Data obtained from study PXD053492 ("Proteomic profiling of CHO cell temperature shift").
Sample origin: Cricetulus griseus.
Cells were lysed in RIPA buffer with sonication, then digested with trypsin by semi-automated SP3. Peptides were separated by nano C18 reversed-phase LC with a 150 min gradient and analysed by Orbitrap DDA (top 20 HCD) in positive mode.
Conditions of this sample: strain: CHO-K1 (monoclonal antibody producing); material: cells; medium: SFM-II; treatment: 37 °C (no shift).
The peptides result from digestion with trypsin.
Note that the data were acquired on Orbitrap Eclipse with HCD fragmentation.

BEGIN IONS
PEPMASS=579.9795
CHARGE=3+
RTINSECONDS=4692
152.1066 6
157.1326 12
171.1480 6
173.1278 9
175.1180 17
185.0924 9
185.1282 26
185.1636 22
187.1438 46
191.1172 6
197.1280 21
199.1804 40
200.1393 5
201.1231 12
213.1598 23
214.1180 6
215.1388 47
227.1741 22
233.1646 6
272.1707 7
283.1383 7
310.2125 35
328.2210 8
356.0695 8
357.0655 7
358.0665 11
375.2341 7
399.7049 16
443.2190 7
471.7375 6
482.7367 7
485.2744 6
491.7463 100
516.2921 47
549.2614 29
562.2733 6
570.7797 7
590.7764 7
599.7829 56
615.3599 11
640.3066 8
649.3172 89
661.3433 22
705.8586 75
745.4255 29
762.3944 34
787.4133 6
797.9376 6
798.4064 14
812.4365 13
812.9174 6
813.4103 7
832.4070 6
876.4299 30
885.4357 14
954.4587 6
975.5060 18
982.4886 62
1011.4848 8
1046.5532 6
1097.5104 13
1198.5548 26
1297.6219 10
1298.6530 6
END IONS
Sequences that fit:
- LTIIVTDPSHC[Carbamidomethyl]NVLR, firm, 99%
Modifications: carbamidomethylation on C11; Precursor mass error: -4.4 ppm; Intensity explained: 73%; Observed mass: 1736.917 Da
Peaks accounted for: 175.1180 is y1, 661.3433 is y5, 798.4064 is y6, 399.7049 is y6²⁺, 885.4357 is y7, 443.2190 is y7²⁺, 982.4886 is y8, 491.7463 is y8²⁺, 1097.5104 is y9, 549.2614 is y9²⁺, 1198.5548 is y10, 599.7829 is y10²⁺, 1297.6219 is y11, 649.3172 is y11²⁺, 705.8586 is y12²⁺, 762.3944 is y13²⁺, 812.9174 is y14²⁺, 215.1388 is b2, 328.2210 is b3, 482.7367 is y8-H2O²⁺, 590.7764 is y10-H2O²⁺, 640.3066 is y11-H2O²⁺, 197.1280 is b2-H2O, 310.2125 is b3-H2O, 187.1438 is a2, 173.1278 is int(VT-CO), 185.0924 is int(PS), 185.1636 is int(IV-CO), 199.1804 is int(II-CO), 201.1231 is int(VT), 213.1598 is int(IV), 214.1180 is int(NV), 227.1741 is int(II)